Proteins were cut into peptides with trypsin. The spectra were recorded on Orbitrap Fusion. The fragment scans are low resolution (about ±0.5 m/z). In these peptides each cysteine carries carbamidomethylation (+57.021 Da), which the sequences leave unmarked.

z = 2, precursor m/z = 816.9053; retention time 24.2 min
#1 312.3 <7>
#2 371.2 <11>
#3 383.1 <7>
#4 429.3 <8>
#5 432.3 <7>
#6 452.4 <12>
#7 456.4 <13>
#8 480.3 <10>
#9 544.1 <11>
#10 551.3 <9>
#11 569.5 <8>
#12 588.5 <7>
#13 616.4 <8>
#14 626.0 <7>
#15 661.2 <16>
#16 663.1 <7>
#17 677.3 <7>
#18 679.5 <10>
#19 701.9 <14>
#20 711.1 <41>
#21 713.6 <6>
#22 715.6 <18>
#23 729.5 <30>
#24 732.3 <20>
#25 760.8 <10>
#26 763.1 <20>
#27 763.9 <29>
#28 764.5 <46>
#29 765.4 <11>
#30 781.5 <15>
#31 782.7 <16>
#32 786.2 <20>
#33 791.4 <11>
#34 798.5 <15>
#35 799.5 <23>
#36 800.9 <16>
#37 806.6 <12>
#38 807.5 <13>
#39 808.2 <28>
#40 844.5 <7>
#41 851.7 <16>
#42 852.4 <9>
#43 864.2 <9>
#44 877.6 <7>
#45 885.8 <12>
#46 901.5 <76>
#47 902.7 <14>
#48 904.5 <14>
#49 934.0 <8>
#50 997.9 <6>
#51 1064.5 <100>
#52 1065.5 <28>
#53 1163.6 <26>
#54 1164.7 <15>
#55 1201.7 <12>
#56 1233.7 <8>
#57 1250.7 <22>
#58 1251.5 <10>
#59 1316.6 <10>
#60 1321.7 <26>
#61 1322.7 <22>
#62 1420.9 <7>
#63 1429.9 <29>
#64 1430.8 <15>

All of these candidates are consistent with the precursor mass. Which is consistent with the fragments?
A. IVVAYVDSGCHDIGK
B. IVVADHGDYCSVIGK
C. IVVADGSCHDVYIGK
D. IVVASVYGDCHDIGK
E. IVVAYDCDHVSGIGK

Pick D, IVVASVYGDCHDIGK.

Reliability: 0.99
Peak annotations:
* 432.3 = y4
* 729.5 = y6
* 844.5 = y7
* 901.5 = y8
* 1064.5 = y9
* 1163.6 = y10
* 1250.7 = y11
* 626.0 = y11(2+)
* 1321.7 = y12
* 1420.9 = y13
* 711.1 = y13(2+)
* 760.8 = y14(2+)
* 312.3 = b3
* 904.5 = b9
* 1201.7 = b11
* 1316.6 = b12
* 1429.9 = b13
* 1233.7 = y11-NH3
* 452.4 = b5-H2O
* 551.3 = y5-H2O or b6-H2O
* 569.5 = b6 or y5
* 808.2 = parent-H2O(2+)
* 902.7 = y8 M+1
* 1065.5 = y9 M+1
* 1164.7 = y10 M+1
* 1251.5 = y11 M+1
* 1322.7 = y12 M+1
* 1430.8 = b13 M+1